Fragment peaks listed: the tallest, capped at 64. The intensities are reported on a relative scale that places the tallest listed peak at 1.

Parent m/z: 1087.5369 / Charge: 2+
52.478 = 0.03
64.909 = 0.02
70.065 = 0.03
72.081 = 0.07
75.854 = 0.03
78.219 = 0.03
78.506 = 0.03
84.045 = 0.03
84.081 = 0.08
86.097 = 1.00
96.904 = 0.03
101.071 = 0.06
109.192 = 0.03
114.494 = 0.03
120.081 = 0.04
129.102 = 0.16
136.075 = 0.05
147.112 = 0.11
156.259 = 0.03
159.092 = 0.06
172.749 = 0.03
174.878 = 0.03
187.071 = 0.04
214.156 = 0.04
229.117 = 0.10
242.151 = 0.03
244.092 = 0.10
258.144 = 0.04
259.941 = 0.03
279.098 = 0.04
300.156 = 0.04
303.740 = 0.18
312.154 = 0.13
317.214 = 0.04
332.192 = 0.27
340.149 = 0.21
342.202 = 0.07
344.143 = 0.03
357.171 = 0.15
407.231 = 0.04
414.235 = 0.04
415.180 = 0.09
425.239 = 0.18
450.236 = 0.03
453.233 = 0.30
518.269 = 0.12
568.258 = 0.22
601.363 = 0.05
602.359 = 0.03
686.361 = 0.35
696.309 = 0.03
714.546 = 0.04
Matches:
* [Gln->pyro-Glu]-QDILDQIDGVNFFPAWGQK (prob. 0.90)
PTMs: cyclisation to pyroglutamate on the N-terminus
Chemical formula: C101H144N24O30
Theoretical neutral mass: 2173.0480 Da
Explained intensity: 75%
Bond coverage: 7 of 18
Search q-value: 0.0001
Protein match: Isoleucine--tRNA ligase (ileS, A0A3F3H804)
Position in protein: 423-441
Taxon: Fructobacillus tropaeoli
Residues the ladder does not order: Q1-I3, Q6-F13, P14-A15, G17-Q18
Identified fragments:
70.07  P immonium
72.08  V immonium
84.05  a1
84.08  K-NH3 immonium
86.10  L/I immonium
101.07  Q immonium
120.08  F immonium
129.10  y1-H2O
147.11  y1
159.09  W immonium
214.16  int QI-CO
229.12  int DI
242.15  int QI
244.09  int DQ
258.14  y2-NH3
312.15  a3
332.19  y3
340.15  b3
342.20  int DIL
425.24  a4
453.23  b4
518.27  y4
568.26  b5
686.36  y6

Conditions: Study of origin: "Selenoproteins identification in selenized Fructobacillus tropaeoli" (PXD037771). Derived from Fructobacillus tropaeoli. Experimental condition: strain: CRL 2034; material: cell-free extract; medium: MRSf; time: 24 h growth; extract: size-exclusion chromatography selenium peak fraction, trypsin digest. The digest was prepared with trypsin. Instrument = Q Exactive HF; fragmentation = HCD.